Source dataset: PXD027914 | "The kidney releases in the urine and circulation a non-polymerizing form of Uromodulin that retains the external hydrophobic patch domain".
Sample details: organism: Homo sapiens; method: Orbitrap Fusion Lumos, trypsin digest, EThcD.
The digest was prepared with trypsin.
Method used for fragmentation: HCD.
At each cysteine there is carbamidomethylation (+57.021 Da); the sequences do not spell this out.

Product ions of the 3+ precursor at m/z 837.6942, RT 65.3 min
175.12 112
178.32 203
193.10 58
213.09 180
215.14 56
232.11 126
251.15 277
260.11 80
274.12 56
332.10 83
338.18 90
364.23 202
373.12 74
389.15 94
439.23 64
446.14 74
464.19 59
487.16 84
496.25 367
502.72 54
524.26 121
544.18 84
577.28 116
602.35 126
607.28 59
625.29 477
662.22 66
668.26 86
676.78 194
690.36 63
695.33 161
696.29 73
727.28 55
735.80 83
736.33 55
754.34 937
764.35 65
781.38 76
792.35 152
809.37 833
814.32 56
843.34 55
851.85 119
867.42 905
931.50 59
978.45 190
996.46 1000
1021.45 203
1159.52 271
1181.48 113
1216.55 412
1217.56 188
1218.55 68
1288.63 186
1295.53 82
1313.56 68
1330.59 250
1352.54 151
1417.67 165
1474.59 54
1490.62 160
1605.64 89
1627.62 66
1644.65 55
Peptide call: LHICGNNPDCNGYEIEEGTYR
Assignment confidence: confident, 99%
Chemical formula: C104H155N31O38S2 | Theoretical neutral mass: 2510.0591 Da | Precursor neutral mass: 2510.061 Da
Assigned peaks:
175.12 → y1
213.09 → int(PD)
251.15 → b2
274.12 → int(IC)
332.10 → int(CGN)
338.18 → y2
364.23 → b3
373.12 → int(PDC)
439.23 → y3
446.14 → int(CGNN)
487.16 → int(NPDC)
496.25 → y4
502.72 → b9-NH3++
524.26 → b4
544.18 → int(PDCNG)
607.28 → y5-H2O
625.29 → y5
668.26 → b12-NH3++
676.78 → b12++
695.33 → b6
736.33 → y6-H2O
754.34 → y6
781.38 → a7
792.35 → b7-NH3
809.37 → b7
814.32 → b14-NH3++
843.34 → y14-NH3++
851.85 → y14++
867.42 → y7
978.45 → y8-H2O
996.46 → y8
1021.45 → b9
1159.52 → y9
1181.48 → b10
1216.55 → y10
1295.53 → b11
1313.56 → y11-NH3
1330.59 → y11
1352.54 → b12
1490.62 → y12
1605.64 → y13
1627.62 → b14-NH3
1644.65 → b14